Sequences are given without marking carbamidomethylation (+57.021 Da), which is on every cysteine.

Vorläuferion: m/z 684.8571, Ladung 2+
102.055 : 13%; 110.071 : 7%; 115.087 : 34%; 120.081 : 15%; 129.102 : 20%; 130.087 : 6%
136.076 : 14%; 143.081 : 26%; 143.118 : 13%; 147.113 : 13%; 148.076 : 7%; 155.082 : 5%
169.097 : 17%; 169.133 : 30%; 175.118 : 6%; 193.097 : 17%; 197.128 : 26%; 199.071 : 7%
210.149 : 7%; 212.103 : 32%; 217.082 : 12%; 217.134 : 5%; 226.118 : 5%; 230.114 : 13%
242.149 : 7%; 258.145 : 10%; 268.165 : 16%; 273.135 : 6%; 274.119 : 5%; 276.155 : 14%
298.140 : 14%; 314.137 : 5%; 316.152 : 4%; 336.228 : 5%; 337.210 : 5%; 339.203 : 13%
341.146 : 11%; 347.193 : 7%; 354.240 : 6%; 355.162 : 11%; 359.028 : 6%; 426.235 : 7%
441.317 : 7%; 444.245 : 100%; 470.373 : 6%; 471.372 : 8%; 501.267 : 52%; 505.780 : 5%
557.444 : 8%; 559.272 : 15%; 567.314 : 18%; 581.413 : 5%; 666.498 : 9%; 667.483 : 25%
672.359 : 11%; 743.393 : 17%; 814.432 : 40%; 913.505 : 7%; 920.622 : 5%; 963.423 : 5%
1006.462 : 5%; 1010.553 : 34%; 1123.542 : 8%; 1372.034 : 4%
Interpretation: (carb)-VSEPVAALDPAEK (99%)
Modifications: carbamylation on the N-terminus
Calculated monoisotopic mass: 1367.6933 Da
Bond coverage: 12 of 12
Protein's organism: Homo sapiens
Neutral mass: 1367.700 Da
Identified fragments: Imm-E 102.055, a1 115.087, y1-18 129.102, y1-17 130.087, b1 143.081, y1 147.113, PA internal 169.097, PV-28 internal 169.133, PV internal 197.128, SE-18 internal 199.071, b2-18 212.103, SE internal 217.082, b2 230.114, VAA internal 242.149, y2-18 258.145, PVA internal 268.165, y2 276.155, PAE internal 298.140, SEP internal 314.137, PVAA internal 339.203, b3-18 341.146, y3 347.193, y4-18 426.235, y4 444.245, y10(2+) 505.780, y5 559.272, PVAALD internal 567.314, y6 672.359, y7 743.393, y8 814.432, y9 913.505, y10 1010.553

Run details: This sample is of Homo sapiens origin. The sample: clinical group: histologically normal; time: adult; material: heart; extract: basic reversed-phase peptide fractionation; method: basic reversed-phase fractionation, LTQ Orbitrap Velos; fraction: 11. The protease used was trypsin. MS/MS fragmentation: HCD.